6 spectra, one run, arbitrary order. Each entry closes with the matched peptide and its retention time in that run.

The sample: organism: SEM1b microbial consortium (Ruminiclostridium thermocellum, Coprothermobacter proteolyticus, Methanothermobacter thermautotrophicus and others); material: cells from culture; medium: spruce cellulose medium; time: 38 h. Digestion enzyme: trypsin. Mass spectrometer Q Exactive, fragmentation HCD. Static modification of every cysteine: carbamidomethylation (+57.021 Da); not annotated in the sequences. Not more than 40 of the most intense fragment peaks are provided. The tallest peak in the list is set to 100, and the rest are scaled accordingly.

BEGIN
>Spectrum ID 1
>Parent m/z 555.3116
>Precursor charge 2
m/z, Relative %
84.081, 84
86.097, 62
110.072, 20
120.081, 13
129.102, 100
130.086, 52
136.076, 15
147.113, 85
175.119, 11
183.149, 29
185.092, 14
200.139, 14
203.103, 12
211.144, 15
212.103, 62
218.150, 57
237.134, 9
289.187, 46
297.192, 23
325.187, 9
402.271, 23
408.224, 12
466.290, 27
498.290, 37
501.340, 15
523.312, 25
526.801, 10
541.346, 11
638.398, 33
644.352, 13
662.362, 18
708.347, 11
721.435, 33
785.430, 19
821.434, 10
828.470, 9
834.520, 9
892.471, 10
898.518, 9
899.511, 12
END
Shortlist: {"GGPLM(+15.99)HVIAAK": "confident"}
Ions assigned:
immonium K-NH3 84.081
immonium L/I 86.097
immonium H 110.072
y1-H2O 129.102
y1-NH3 130.086
y1 147.113
int(PL-CO) 183.149
y2-H2O 200.139
int(PL) 211.144
b3 212.103
y2 218.150
int(HV) 237.134
y3 289.187
a4 297.192
b4 325.187
y4 402.271
b5-CH4SO 408.224
y9-CH4SO 2+ 466.290
y9 2+ 498.290
y5 501.340
precursor-CH4SO 2+ 523.312
y10 2+ 526.801
y6 638.398
b7-CH4SO 644.352
b7 708.347
y7-CH4SO 721.435
y7 785.430
b8 821.434
b9-CH4SO 828.470
y8-CH4SO 834.520
b9 892.471
y8 898.518
b10-CH4SO 899.511
tR = 16.1 min

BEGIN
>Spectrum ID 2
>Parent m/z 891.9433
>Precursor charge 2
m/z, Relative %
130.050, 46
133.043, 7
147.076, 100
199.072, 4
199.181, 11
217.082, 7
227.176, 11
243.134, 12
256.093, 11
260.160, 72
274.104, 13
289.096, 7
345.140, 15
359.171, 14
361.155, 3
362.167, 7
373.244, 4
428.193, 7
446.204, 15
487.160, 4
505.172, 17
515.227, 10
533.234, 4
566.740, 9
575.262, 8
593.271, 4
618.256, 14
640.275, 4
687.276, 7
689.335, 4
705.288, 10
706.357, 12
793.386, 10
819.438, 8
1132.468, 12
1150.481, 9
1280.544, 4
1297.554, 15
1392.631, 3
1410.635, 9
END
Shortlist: {"DTGACISPFNSFLLLQ": "confident"}
Ions assigned:
y1-NH3 130.050
immonium C(cam) 133.043
y1 147.076
b2-H2O 199.072
int(LL-CO) 199.181
b2 217.082
int(LL) 227.176
y2-NH3 243.134
b3-H2O 256.093
y2 260.160
b3 274.104
int(GAC) 289.096
b4 345.140
int(PFN) 359.171
int(CIS) 361.155
y3 373.244
int(SPFN) 446.204
b5-H2O 487.160
b5 505.172
int(PFNSF) 593.271
b6 618.256
b7-H2O 687.276
b7 705.288
int(PFNSFL) 706.357
b11-H2O 1132.468
b11 1150.481
b12 1297.554
b13-H2O 1392.631
b13 1410.635
tR = 80.8 min

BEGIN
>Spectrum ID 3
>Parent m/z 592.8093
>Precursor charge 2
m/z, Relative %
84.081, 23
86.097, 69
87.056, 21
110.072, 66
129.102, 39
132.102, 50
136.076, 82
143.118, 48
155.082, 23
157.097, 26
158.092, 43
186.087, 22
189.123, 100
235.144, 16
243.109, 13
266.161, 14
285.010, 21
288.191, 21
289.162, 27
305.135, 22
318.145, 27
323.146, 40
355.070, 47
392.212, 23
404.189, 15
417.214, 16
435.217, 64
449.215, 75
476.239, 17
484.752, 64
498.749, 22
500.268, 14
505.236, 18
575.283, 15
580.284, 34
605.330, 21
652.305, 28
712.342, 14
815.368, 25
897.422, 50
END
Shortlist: {"NAHKEPGYVGL": "confident"}
Ions assigned:
immonium K-NH3 84.081
immonium L/I 86.097
a1 87.056
immonium H 110.072
int(VG-CO) 129.102
y1 132.102
immonium Y 136.076
int(PG) 155.082
int(VG) 157.097
a2 158.092
b2 186.087
y2 189.123
int(HK) 266.161
y3 288.191
b3-H2O 305.135
int(PGY) 318.145
b3 323.146
int(PGYV) 417.214
b8 2+ 449.215
b9 2+ 498.749
y9 2+ 500.268
b5 580.284
y6 605.330
b8 897.422
tR = 15.9 min

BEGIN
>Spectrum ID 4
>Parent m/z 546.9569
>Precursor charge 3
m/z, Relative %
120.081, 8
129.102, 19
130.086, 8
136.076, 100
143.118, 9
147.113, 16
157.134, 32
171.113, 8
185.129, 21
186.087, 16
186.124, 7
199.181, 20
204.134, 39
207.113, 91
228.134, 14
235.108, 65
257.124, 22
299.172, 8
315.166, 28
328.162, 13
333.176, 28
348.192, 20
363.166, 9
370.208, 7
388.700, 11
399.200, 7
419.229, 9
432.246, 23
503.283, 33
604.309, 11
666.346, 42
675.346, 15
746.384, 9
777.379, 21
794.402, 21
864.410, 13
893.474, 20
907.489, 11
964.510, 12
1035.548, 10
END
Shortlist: {"AYLAGQAAVQYAVEGK": "confident"}
Ions assigned:
y1-H2O 129.102
y1-NH3 130.086
immonium Y 136.076
int(AV-CO) 143.118
y1 147.113
int(LA-CO) 157.134
int(AV) 171.113
int(LA) 185.129
int(GQ) 186.087
y2-H2O 186.124
y2 204.134
a2 207.113
int(VQ) 228.134
b2 235.108
int(AGQ) 257.124
int(AVQ) 299.172
y3-H2O 315.166
int(AGQA) 328.162
y3 333.176
b3 348.192
int(QYA) 363.166
int(LAGQ) 370.208
y7-H2O 2+ 388.700
b4 419.229
y4 432.246
y5 503.283
b6 604.309
y6 666.346
b7 675.346
b8 746.384
y7-NH3 777.379
y7 794.402
y8 893.474
y9 964.510
y10 1035.548
tR = 30.0 min

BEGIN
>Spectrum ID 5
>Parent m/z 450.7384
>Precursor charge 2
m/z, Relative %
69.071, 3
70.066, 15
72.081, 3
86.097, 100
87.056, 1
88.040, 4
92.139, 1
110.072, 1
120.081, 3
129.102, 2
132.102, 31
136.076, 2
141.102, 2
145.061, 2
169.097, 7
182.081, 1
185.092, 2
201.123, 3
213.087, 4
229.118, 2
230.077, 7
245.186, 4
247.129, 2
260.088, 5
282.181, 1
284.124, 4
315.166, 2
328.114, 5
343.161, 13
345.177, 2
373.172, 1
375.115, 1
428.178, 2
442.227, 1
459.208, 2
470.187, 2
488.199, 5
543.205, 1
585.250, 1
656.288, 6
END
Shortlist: {"SGDIDPAIL": "confident"}
Ions assigned:
immonium P 70.066
immonium L/I 86.097
immonium D 88.040
y1 132.102
int(PA-CO) 141.102
b2 145.061
int(PA) 169.097
int(DP-CO) 185.092
int(DI-CO) 201.123
int(DP) 213.087
int(DI) 229.118
y2 245.186
b3 260.088
int(PAI) 282.181
int(DPA) 284.124
a4 345.177
b4 373.172
precursor-NH3 2+ 442.227
b5-H2O 470.187
b5 488.199
b6 585.250
b7 656.288
tR = 40.8 min

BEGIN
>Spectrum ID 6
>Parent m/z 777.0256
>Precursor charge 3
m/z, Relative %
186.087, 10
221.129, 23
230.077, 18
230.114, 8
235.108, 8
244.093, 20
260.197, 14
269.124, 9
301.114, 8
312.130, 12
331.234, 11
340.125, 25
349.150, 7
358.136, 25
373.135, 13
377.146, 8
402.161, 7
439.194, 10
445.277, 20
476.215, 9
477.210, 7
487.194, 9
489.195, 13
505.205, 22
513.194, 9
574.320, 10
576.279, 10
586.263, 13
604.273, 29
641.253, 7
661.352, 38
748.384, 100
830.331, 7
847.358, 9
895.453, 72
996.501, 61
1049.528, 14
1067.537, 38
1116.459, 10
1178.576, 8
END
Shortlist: {"GAGGDFVNEEGTQATFSSENALK": "confident"}
Ions assigned:
b3 186.087
int(GGD) 230.077
int(TQ) 230.114
int(FS) 235.108
int(NE) 244.093
y2 260.197
int(AGGD) 301.114
y3 331.234
b5-H2O 340.125
b5 358.136
int(NEE) 373.135
int(GGDF) 377.146
int(SENA) 402.161
y4 445.277
int(DFVN) 476.215
a6 477.210
b6-H2O 487.194
b6 505.205
y5 574.320
a7 576.279
b7-H2O 586.263
b7 604.273
y6 661.352
y7 748.384
b9-NH3 830.331
b9 847.358
y8 895.453
y9 996.501
y10-H2O 1049.528
y10 1067.537
b12-H2O 1116.459
y11-NH3 1178.576
tR = 30.8 min